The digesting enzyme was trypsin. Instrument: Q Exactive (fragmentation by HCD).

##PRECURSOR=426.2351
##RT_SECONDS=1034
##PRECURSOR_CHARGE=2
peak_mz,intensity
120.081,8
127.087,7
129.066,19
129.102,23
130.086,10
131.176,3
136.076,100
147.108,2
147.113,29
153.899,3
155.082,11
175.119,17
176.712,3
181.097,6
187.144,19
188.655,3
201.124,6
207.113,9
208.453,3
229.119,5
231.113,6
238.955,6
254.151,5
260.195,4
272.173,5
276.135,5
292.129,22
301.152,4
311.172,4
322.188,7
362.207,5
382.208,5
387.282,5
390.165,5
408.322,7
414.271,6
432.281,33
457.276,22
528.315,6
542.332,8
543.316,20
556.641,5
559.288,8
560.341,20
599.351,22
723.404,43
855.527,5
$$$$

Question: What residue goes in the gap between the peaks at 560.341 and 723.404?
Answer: The gap comes to 163.063. The residue that fits is tyrosine (Y), residue mass 163.063.

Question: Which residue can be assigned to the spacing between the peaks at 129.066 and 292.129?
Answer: For a gap of 163.063, the match is tyrosine (Y), with residue mass 163.063.

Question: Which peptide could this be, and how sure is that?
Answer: GAYQATLK [very strong]

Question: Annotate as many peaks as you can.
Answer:
129.066  b2
129.102  y1-18
130.086  y1-17
136.076  imm Y
147.113  y1
260.195  y2
292.129  b3
301.152  QAT internal
362.207  y6^2+
414.271  y4-18
432.281  y4
542.332  y5-18
543.316  y5-17
560.341  y5
723.404  y6